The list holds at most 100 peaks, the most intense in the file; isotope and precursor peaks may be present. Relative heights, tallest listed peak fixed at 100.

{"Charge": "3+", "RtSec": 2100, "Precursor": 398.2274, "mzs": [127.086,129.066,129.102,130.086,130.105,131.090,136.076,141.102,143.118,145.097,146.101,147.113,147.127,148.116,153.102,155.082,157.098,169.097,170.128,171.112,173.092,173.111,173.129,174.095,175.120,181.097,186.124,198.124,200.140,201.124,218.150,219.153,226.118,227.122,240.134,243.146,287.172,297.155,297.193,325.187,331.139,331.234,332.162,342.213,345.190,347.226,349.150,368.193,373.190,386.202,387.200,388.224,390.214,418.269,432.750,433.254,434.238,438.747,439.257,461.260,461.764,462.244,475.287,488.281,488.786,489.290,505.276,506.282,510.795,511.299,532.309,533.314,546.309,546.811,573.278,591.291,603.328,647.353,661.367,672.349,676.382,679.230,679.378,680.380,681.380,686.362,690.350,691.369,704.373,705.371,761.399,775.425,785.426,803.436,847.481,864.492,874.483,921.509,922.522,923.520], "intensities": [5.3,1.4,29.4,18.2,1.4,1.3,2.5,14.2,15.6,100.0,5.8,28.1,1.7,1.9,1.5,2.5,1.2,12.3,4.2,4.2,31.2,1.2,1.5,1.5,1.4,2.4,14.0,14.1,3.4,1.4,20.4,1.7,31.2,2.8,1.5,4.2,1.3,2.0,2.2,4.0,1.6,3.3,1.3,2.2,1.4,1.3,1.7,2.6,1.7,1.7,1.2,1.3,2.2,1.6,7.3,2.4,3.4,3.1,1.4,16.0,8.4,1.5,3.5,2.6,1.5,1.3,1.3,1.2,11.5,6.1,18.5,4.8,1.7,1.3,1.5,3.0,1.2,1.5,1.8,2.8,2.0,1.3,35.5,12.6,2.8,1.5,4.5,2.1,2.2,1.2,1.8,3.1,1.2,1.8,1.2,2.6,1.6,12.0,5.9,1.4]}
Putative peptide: TAVGK(+57.02)FGGSLAK, 0.90
Mods: carbamidomethylation on K5
Monoisotopic mass: 1191.6612 Da
Precursor mass error: -0.7 ppm
Bond coverage: 11 of 11
From protein: Acetyl-CoA acetyltransferase (Acetoacetyl-CoA thiolase) (phaA, Q1LNN6)
Order not shown by the fragments: none
Peaks accounted for: y1-H2O 129.102, y1-NH3 130.086, y1-H2O M+1 130.105, y1-NH3 M+1 131.090, internal-AV-CO 143.118, a2 145.097, a2 M+1 146.101, y1 147.113, y1 M+1 148.116, b2-H2O 155.082, internal-VG 157.098, internal-AV 171.112, b2 173.092, b2 M+1 174.095, y2-H2O 200.140, y2-NH3 201.124, y2 218.150, y2 M+1 219.153, internal-GK(+57.02) 243.146, y3 331.234, internal-VGK(+57.02) 342.213, internal-FGGS 349.150, internal-GK(+57.02)F 390.214, y4 418.269, y8 2+ 432.750, y8 2+ M+1 433.254, y9 2+ 461.260, y9 2+ M+1 461.764, y5 475.287, y10 2+ 510.795, y10 2+ M+1 511.299, y6 532.309, y6 M+1 533.314, y11 2+ 546.309, y11 2+ M+1 546.811, b6 661.367, y7 679.378, y7 M+1 680.380, y7 M+2 681.380, y8 864.492, y9 921.509

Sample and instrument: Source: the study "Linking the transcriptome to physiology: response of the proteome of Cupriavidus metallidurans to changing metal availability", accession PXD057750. The sample was taken from Cupriavidus metallidurans CH34. Experimental condition: medium: Tris-buffered mineral salt medium with sodium gluconate. The proteins were cleaved with trypsin. These are HCD spectra acquired on Orbitrap Exploris 480.